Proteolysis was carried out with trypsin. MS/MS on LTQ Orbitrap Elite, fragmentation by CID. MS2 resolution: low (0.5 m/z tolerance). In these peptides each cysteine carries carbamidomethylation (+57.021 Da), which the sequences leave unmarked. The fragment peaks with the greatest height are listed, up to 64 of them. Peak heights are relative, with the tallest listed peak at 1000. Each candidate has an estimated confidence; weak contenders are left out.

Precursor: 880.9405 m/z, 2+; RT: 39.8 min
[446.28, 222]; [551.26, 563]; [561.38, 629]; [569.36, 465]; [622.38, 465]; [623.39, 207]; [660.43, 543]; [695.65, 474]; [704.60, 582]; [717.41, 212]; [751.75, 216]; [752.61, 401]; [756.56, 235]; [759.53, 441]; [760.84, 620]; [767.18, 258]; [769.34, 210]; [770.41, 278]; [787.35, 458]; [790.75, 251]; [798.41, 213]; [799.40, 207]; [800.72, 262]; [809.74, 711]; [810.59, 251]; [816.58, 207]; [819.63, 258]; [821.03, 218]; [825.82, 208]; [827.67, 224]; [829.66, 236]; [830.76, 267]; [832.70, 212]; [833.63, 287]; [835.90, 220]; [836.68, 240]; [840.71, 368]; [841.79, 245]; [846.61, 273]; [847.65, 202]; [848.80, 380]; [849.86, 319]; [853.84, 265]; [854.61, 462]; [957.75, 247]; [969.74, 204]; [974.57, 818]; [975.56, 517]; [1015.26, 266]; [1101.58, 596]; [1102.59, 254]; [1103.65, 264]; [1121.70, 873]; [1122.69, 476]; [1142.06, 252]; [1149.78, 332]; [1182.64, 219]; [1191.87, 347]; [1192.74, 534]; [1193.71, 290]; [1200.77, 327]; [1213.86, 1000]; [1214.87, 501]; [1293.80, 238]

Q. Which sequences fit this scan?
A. (pyro)-QELNTAM(ox)SQVVDTVVK
Reliability: 99%

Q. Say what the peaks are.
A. [(446.28, "y(4)"), (551.26, "b(5)-H2O"), (561.38, "y(5)"), (569.36, "b(5)"), (622.38, "b(6)-H2O"), (660.43, "y(6)"), (704.60, "y(13)++"), (759.53, "y(7)"), (769.34, "b(7)-H2O"), (770.41, "b(7)-NH3"), (787.35, "b(7)"), (974.57, "y(9)"), (975.56, "y(9) isotope"), (1101.58, "b(10)"), (1102.59, "b(10) isotope"), (1103.65, "y(10)-H2O"), (1121.70, "y(10)"), (1122.69, "y(10) isotope"), (1182.64, "b(11)-H2O"), (1192.74, "y(11)"), (1193.71, "y(11) isotope"), (1200.77, "b(11)"), (1293.80, "y(12)")]

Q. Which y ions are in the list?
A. y4, y5, y6, y7, y9, y10, y11, y12 and y13.

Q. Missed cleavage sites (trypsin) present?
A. Missed cleavages: none.

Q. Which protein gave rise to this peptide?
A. Prospero homeobox protein 1 (PROX1, Q92786), residues 354 to 369.

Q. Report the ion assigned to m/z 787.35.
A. mz=787.35; ion=b(7); description=the first 7 residues (QELNTAM), charge 1+